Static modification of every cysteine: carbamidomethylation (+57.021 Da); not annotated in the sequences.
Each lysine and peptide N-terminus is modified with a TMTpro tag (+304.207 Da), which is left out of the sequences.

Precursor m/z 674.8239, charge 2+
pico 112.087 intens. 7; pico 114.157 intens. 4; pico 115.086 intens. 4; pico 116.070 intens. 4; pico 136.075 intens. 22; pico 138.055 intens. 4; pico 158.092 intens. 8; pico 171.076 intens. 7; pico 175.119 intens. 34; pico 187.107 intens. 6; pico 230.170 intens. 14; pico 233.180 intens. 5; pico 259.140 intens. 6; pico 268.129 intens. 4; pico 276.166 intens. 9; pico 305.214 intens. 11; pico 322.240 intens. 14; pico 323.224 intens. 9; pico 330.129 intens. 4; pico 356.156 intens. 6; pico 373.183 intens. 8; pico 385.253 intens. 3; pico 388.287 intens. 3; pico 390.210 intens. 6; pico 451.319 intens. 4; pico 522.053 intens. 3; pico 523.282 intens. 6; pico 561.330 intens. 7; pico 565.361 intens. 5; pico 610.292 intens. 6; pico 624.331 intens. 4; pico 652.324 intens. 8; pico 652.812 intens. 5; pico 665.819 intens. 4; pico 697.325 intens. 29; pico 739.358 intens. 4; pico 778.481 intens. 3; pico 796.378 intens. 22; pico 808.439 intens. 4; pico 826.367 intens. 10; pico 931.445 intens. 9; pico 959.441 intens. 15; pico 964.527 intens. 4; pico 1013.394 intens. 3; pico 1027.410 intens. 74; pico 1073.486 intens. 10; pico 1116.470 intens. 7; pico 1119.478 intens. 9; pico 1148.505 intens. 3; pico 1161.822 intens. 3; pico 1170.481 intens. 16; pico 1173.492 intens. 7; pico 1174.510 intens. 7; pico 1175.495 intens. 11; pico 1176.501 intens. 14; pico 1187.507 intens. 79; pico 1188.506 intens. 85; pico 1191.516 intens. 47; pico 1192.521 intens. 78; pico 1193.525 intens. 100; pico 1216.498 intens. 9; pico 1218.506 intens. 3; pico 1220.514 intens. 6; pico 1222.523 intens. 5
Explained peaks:
112.087	imm. R-NH3
136.075	imm. Y
158.092	y1-NH3
175.119	y1
259.140	y2-NH3
276.166	y2
305.214	tag ion
373.183	y3-NH3
390.210	y3
523.282	b1
610.292	y5
624.331	a2
652.324	b2
665.819	p-H2O 2+
697.325	y6
739.358	b3
796.378	b4
826.367	y7
931.445	a5
959.441	b5
1073.486	b6
Sequence: W[Dioxidation]ESGYNTR
How sure: highly likely, 90%
Mods: dioxidation on W1
Calculated monoisotopic mass: 1347.6380 Da
Precursor error: -3.5 ppm
Bonds covered: 7 of 7
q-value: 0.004
From protein: Lysozyme C (LYZ, P61626)
Location: 52-59
Neutral mass: 1347.633 Da

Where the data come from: The analysed material came from Homo sapiens. The enzyme used for digestion was trypsin. Instrument: Orbitrap Exploris 480 (fragmentation by HCD).